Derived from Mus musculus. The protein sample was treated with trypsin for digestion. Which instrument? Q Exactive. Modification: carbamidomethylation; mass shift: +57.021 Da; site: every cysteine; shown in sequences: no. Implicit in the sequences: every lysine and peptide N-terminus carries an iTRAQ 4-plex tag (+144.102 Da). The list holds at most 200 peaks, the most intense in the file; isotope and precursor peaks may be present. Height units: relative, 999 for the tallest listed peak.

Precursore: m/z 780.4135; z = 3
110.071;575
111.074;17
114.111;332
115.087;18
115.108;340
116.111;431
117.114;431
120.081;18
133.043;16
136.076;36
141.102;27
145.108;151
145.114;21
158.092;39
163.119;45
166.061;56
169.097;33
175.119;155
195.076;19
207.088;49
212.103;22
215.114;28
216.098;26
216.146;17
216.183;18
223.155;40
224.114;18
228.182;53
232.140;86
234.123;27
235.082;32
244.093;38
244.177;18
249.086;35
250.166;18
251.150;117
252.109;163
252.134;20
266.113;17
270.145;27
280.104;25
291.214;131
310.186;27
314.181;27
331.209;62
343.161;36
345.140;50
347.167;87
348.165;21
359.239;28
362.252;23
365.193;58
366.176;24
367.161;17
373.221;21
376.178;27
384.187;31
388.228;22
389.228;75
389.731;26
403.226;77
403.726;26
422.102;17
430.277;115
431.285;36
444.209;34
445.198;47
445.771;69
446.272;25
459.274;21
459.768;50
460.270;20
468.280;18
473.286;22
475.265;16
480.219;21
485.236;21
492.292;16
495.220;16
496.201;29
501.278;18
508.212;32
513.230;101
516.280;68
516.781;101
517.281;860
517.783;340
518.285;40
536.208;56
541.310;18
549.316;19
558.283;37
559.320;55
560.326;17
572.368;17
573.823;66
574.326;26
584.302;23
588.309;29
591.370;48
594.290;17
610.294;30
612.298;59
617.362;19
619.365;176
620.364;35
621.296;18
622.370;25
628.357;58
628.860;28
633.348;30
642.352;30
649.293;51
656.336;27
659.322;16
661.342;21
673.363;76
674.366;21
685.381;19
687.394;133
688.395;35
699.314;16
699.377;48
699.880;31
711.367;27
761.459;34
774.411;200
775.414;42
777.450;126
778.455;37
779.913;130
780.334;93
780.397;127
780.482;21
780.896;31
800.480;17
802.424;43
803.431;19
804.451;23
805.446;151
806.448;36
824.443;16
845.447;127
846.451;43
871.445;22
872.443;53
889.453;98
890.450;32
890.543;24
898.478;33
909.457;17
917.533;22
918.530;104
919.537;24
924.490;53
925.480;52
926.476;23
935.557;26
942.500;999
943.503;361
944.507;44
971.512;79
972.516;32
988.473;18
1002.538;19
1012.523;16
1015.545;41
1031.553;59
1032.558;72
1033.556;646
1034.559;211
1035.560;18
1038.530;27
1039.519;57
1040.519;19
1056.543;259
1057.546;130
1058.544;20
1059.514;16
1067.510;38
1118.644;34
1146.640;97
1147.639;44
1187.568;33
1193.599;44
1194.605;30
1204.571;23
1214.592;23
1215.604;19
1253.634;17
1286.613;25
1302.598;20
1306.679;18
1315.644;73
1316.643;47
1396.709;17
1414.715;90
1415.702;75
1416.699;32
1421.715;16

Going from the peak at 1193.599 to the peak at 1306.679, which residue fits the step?
For a gap of 113.080, the match is leucine or isoleucine (L/I), with residue mass 113.084.

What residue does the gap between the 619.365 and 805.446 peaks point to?
Here the gap is 186.081, a match for tryptophan (W) with its residue mass of 186.079.

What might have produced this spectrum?
SDKWIDIHNPATNEVVGR [0.99]

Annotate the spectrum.
m/z 175.119: y1
m/z 331.209: y3
m/z 430.277: y4
m/z 559.320: y5
m/z 673.363: y6
m/z 774.411: y7
m/z 845.447: y8
m/z 942.500: y9
m/z 1056.543: y10
m/z 1193.599: y11
m/z 1306.679: y12
m/z 1421.715: y13
m/z 711.367: y13++
m/z 232.140: b1
m/z 347.167: b2
m/z 619.365: b3
m/z 310.186: b3++
m/z 805.446: b4
m/z 403.226: b4++
m/z 918.530: b5
m/z 459.768: b5++
m/z 1033.556: b6
m/z 517.281: b6++
m/z 1146.640: b7
m/z 573.823: b7++
m/z 642.352: b8++
m/z 699.377: b9++
m/z 158.092: y1-NH3
m/z 215.114: y2-NH3
m/z 314.181: y3-NH3
m/z 541.310: y5-H2O
m/z 656.336: y6-NH3
m/z 924.490: y9-H2O
m/z 925.480: y9-NH3
m/z 1038.530: y10-H2O
m/z 1039.519: y10-NH3
m/z 1015.545: b6-H2O
m/z 633.348: b8-H2O++
m/z 591.370: a3
m/z 777.450: a4
m/z 1118.644: a7
m/z 141.102: internal PA-CO
m/z 169.097: internal PA
m/z 212.103: internal NP
m/z 216.098: internal TN
m/z 223.155: internal IH-CO
m/z 224.114: internal HN-CO
m/z 244.093: internal NE
m/z 251.150: internal IH
m/z 252.109: internal HN
m/z 252.134: internal PAT-H2O
m/z 270.145: internal PAT
m/z 343.161: internal NEV
m/z 345.140: internal TNE
m/z 365.193: internal IHN
m/z 366.176: internal DIH
m/z 384.187: internal NPAT
m/z 388.228: internal DK
m/z 444.209: internal TNEV
m/z 480.219: internal DIHN
m/z 513.230: internal PATNE
m/z 572.368: internal KWI
m/z 612.298: internal PATNEV
m/z 687.394: internal DKWI
m/z 110.071: imm H
m/z 145.108: tag ion
m/z 114.111: reporter ion
m/z 115.108: reporter ion
m/z 116.111: reporter ion
m/z 117.114: reporter ion
m/z 111.074: imm H M+1
m/z 403.726: b4++ M+1
m/z 460.270: b5++ M+1
m/z 517.783: b6++ M+1
m/z 518.285: b6++ M+2
m/z 560.326: y5 M+1
m/z 574.326: b7++ M+1
m/z 620.364: b3 M+1
m/z 674.366: y6 M+1
m/z 688.395: internal DKWI M+1
m/z 699.880: b9++ M+1
m/z 775.414: y7 M+1
m/z 778.455: a4 M+1
m/z 806.448: b4 M+1
m/z 846.451: y8 M+1
m/z 919.537: b5 M+1
m/z 926.476: y9-NH3 M+1
m/z 943.503: y9 M+1
m/z 944.507: y9 M+2
m/z 1034.559: b6 M+1
m/z 1035.560: b6 M+2
m/z 1040.519: y10-NH3 M+1
m/z 1057.546: y10 M+1
m/z 1058.544: y10 M+2
m/z 1147.639: b7 M+1
m/z 1194.605: y11 M+1